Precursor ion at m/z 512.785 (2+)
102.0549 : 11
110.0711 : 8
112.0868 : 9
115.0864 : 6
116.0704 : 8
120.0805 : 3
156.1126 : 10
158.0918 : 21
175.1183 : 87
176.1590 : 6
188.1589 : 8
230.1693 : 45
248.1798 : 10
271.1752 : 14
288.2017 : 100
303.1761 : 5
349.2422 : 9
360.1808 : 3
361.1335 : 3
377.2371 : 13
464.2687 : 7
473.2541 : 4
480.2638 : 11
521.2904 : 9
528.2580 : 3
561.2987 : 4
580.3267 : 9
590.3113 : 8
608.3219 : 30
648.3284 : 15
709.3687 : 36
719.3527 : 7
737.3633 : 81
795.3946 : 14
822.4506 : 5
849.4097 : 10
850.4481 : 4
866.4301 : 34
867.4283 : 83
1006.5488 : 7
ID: [TMT6plex]-FSGSEIR [99%]
Molecular formula: C42[13C]4H74N11[15N]O14; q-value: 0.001; Protein match: Mitochondrial-processing peptidase subunit beta (NEMVEDRAFT_v1g168160, A7S9Y6); Residues: 275-281; Order taken from the database: none
Explained peaks:
102.0549 : 11 Imm-E
110.0711 : 8 ?
112.0868 : 9 Imm-R-NH3
115.0864 : 6 ?
116.0704 : 8 ?
120.0805 : 3 Imm-F
156.1126 : 10 ?
158.0918 : 21 y1-NH3+
175.1183 : 87 y1+
176.1590 : 6 ?
188.1589 : 8 ?
230.1693 : 45 cleaved tag
248.1798 : 10 ?
271.1752 : 14 y2-NH3+
288.2017 : 100 y2+
303.1761 : 5 ?
349.2422 : 9 a1+
360.1808 : 3 ?
361.1335 : 3 int(SGSE)
377.2371 : 13 b1+
464.2687 : 7 b2+
473.2541 : 4 ?
480.2638 : 11 ?
521.2904 : 9 b3+
528.2580 : 3 ?
561.2987 : 4 y5+
580.3267 : 9 a4+
590.3113 : 8 b4-H2O+
608.3219 : 30 b4+
648.3284 : 15 y6+
709.3687 : 36 a5+
719.3527 : 7 b5-H2O+
737.3633 : 81 b5+
795.3946 : 14 ?
822.4506 : 5 a6+
849.4097 : 10 ?
850.4481 : 4 b6+
866.4301 : 34 ?
867.4283 : 83 ?
1006.5488 : 7 ?

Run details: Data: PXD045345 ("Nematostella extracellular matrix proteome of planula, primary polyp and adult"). Sample species: Nematostella vectensis. Sample conditions: material: decellularized mesoglea (extracellular matrix). The enzyme used for digestion was trypsin. Instrument for these spectra: Q Exactive.